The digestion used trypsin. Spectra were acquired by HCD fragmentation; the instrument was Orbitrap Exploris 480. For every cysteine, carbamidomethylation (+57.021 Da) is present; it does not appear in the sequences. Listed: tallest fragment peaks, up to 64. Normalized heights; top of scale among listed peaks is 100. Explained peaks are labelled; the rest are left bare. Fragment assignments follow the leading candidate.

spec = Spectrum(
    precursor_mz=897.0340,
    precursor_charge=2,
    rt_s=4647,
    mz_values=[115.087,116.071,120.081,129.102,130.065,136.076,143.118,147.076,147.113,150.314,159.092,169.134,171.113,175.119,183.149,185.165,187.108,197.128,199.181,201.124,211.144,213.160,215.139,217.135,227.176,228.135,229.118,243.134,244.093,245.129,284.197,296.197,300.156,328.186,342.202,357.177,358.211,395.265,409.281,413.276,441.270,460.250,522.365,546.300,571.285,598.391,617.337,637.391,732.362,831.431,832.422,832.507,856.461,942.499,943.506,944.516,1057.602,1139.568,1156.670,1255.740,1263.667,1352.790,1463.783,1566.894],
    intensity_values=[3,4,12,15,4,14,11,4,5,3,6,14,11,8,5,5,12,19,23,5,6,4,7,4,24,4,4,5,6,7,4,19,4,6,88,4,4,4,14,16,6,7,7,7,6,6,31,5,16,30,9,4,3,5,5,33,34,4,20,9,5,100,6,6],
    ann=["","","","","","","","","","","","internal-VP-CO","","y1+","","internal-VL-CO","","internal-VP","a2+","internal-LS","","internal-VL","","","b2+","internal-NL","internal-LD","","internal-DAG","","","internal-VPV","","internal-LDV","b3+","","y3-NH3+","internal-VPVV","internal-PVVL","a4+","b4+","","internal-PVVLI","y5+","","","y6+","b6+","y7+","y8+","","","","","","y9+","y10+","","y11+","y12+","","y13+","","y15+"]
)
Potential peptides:
* LLDVPVVLIVDAGNLSR (firm, 99%)
Modifications: none
Precursor mass error: +4.2 ppm
Intensity explained: 73%
Bond coverage: 12 of 16
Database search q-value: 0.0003